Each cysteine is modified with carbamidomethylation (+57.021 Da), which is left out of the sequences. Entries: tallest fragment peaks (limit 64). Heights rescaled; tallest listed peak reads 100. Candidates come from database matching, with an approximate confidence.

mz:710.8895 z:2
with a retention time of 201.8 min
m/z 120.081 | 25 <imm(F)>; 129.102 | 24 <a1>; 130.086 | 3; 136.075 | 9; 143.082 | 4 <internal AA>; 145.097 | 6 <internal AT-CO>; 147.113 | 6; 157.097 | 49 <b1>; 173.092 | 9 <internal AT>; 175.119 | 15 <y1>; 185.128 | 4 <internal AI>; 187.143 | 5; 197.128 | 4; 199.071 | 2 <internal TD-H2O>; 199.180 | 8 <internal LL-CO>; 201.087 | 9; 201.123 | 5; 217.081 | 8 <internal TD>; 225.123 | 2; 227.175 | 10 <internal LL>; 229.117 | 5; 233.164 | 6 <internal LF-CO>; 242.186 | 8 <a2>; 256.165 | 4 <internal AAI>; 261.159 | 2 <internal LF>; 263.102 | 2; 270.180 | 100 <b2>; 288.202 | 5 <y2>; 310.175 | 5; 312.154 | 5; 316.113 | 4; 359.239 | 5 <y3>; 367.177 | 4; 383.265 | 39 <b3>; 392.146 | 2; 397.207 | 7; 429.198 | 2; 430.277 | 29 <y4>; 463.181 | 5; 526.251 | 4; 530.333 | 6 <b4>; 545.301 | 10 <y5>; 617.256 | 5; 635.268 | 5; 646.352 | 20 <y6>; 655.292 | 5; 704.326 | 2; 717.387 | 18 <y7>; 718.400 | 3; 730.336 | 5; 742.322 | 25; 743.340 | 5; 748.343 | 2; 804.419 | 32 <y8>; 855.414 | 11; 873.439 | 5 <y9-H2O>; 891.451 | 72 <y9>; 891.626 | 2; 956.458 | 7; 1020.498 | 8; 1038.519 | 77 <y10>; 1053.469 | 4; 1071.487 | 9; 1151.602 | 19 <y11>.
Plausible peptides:
1. (carb)-LLLFSSATDAAIR (0.99)
Molecular formula: C63H105N17O20 | Monoisotopic mass: 1419.7722 Da | Explained intensity: 77% | Source protein: Transducin beta-like protein 3 (TBL3, Q12788) | Position in protein: 166-178 | Protein's organism: Homo sapiens | Measured neutral mass: 1419.764 Da | Order not fixed by the main ion series: none

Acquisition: The origin of the sample is Homo sapiens. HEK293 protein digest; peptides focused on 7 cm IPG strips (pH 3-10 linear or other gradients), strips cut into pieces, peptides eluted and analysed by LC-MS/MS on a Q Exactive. Sample details: run type: fraction series; strain: HEK293; material: cells; dose: 250 µg peptide; fraction: 01. Protease for the digest: trypsin. Fragmentation used: HCD.